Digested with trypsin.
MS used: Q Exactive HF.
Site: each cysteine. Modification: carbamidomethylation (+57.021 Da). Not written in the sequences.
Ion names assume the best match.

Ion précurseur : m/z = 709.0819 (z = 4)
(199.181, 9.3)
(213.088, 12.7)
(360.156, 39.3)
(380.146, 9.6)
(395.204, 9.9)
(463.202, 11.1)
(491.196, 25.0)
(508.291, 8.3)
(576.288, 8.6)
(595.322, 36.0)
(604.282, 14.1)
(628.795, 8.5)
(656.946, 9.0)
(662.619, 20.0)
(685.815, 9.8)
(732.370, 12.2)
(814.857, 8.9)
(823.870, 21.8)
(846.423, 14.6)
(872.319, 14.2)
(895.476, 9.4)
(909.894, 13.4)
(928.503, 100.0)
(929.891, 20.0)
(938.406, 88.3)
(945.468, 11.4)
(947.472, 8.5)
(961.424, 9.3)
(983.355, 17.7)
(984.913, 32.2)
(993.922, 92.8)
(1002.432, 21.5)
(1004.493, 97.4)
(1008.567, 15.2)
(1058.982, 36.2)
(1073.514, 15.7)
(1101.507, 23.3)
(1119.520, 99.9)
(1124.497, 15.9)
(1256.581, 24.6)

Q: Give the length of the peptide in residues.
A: The peptide is 26 residues long.

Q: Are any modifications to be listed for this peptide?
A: Yes. Present: deamidation on N16.

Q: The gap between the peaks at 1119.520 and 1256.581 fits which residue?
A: Peak-to-peak difference 137.061; matches histidine (H), residue mass 137.059.

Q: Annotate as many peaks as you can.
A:
* 395.204 = y_3 +YGR
* 508.291 = y_4 +I
* 595.322 = y_5 +S
* 846.423 = y_8 +GGH
* 947.472 = y_9 +T
* 1004.493 = y_10 +G
* 1119.520 = y_11 +N[+0.9840]
* 1256.581 = y_12 +H
* 628.795 = y_12++
* 685.815 = y_13++ +N
* 823.870 = y_15++ +FE
* 909.894 = y_17++ +GD
* 938.406 = y_18++ +G
* 1002.432 = y_19++ +Q
* 1058.982 = y_20++ +I
* 1124.497 = y_21++ +M
* 1101.507 = y_11-H2O
* 929.891 = y_18-NH3++
* 993.922 = y_19-NH3++
* 199.181 = a_2
* 213.088 = internal PD
* 360.156 = internal PDF
* 491.196 = internal PDFM
* 604.282 = internal PDFMI

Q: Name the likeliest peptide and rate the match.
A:
  IIPDFMIQGGDFENHN[+0.9840]GTGGHSIYGR | confident, 99%